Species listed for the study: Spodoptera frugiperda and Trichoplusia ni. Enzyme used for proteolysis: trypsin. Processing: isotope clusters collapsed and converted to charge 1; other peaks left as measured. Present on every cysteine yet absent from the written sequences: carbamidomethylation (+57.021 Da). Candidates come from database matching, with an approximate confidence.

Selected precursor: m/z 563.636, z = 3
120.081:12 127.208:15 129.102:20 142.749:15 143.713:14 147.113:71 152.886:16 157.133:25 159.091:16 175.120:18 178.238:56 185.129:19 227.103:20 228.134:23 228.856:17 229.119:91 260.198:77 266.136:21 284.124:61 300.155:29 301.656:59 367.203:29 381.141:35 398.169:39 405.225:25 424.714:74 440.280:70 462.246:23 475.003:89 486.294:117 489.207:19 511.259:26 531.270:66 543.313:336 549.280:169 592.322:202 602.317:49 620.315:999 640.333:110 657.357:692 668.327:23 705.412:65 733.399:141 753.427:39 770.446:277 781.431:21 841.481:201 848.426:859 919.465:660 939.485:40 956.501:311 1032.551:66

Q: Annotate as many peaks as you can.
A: 147.113 (y1 +K), 260.198 (y2 +I), 486.294 (y4 +PE), 543.313 (y5 +G), 657.357 (y6 +N), 770.446 (y7 +L), 841.481 (y8 +A), 956.501 (y9 +D), 405.225 (b3 +RTF), 462.246 (b4 +G), 549.280 (b5 +S), 620.315 (b6 +A), 733.399 (b7 +L), 367.203 (b7++), 848.426 (b8 +D), 424.714 (b8++), 919.465 (b9 +A), 1032.551 (b10 +L), 602.317 (b12++ +NG), 129.102 (y1-H2O), 640.333 (y6-NH3), 939.485 (y9-NH3), 531.270 (b5-H2O), 266.136 (b5-H2O++), 301.656 (b6-H2O++), 592.322 (a6), 157.133 (AL-CO internal), 185.129 (AL internal), 227.103 (PE internal), 228.134 (LN internal), 229.119 (LD internal), 284.124 (GPE internal), 300.155 (ALD internal), 398.169 (NGPE internal), 120.081 (F immonium)

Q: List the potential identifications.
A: RTFGSALDALNGPEIK
Match probability: 0.99

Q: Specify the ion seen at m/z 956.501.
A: m/z: 956.501 | Ion: y9 | Description: the last 9 residues (DALNGPEIK), charge 1+

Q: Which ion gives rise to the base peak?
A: m/z: 620.315 | Ion: b6 | Description: the first 6 residues (RTFGSA), charge 1+